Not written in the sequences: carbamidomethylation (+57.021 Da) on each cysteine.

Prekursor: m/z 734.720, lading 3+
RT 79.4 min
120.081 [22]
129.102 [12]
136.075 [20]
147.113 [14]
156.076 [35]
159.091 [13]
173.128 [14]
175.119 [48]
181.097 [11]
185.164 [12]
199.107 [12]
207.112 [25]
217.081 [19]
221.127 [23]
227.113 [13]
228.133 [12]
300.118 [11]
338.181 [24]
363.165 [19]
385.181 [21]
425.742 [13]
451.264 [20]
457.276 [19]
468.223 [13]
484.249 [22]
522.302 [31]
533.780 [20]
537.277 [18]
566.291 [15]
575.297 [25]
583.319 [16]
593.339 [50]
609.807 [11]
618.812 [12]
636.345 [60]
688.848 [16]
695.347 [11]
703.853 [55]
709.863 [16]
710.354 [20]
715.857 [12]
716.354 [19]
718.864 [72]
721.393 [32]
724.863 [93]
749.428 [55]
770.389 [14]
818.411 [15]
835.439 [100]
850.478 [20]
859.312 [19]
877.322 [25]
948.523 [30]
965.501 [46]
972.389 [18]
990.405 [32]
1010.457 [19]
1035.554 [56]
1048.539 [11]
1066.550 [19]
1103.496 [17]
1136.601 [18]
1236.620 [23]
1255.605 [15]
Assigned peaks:
175.119  y(1) +R
338.181  y(2) +Y
451.264  y(3) +L
522.302  y(4) +A
593.339  y(5) +A
721.393  y(6) +Q
835.439  y(7) +N
948.523  y(8) +L
1035.554  y(9) +S
1136.601  y(10) +T
537.277  b(5)
636.345  b(6) +V
749.428  b(7) +L
850.478  b(8) +T
425.742  b(8)^2
965.501  b(9) +D
1066.550  b(10) +T
533.780  b(10)^2
818.411  y(7)-NH3
1048.539  b(10)-H2O
575.297  b(11)-H2O^2
1236.620  b(12)-H2O
618.812  b(12)-H2O^2
217.081  internal TD
228.133  internal LN
385.181  internal NQAA
136.075  imm Y
Possible identities:
1. RPPDAVLTDTTSLNQAALYR (0.99)
PTMs: none
Explained intensity: 50%
Termini: one end was not made by the enzyme

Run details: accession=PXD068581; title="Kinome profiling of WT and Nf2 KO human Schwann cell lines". The sample derives from Homo sapiens. The sample: strain: hTERT ipn02.3 2lambda Schwann cell line; material: cultured Schwann cells; genotype: NF2 knockout; clone: NF2 knockout clone 3; medium: DMEM with 10% fetal bovine serum; extract: multiplexed kinase inhibitor bead (MIB) enrichment. Enzymatic digestion was performed using trypsin. Fragmentation by HCD; spectra measured on Q Exactive HF.